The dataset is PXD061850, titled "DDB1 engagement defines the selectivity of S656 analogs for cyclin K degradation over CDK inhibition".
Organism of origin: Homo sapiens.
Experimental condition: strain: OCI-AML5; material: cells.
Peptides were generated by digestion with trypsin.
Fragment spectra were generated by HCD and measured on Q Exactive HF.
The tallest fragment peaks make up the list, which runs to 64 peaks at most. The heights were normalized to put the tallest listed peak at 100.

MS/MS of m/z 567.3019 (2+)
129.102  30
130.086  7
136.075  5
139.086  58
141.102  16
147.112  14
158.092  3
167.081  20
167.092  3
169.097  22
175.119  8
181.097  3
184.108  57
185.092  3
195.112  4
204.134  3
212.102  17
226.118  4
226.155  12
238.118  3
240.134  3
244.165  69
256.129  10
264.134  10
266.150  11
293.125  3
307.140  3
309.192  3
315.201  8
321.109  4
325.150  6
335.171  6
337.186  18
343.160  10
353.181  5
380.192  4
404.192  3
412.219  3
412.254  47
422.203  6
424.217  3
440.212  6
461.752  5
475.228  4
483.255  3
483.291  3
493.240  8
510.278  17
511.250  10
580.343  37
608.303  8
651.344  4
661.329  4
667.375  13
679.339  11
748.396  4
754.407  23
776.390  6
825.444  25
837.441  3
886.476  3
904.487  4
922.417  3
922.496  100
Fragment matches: [(147.11, "y1 +K"), (244.17, "y2 +P"), (315.20, "y3 +A"), (412.25, "y4 +P"), (483.29, "y5 +A"), (580.34, "y6 +P"), (667.38, "y7 +S"), (754.41, "y8 +S"), (825.44, "y9 +A"), (922.50, "y10 +P"), (461.75, "y10(2+)"), (510.28, "y11(2+) +P"), (212.10, "b2 +[Carbamidomethyl]-GP"), (380.19, "b4 +PA"), (129.10, "y1-18"), (130.09, "y1-17"), (226.16, "y2-18"), (904.49, "y10-18"), (184.11, "a2"), (141.10, "int(PA-28)"), (167.08, "int(SP-18)"), (169.10, "int(PA)"), (185.09, "int(SP)"), (195.11, "int(PP)"), (238.12, "int(PAS-18)"), (240.13, "int(APA)"), (256.13, "int(PAS)"), (266.15, "int(PPA)"), (337.19, "int(PAPA)"), (343.16, "int(PASS)"), (353.18, "int(PPAS)"), (440.21, "int(PPASS)"), (511.25, "int(PASSPA)")]
Best match: [Carbamidomethyl]-GPPASSPAPAPK
Est. probability: 0.85
Elemental formula: C50H80N14O16
Mass error: +1.4 ppm
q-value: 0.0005
Observed mass: 1132.589 Da
Stretches of unproven order: none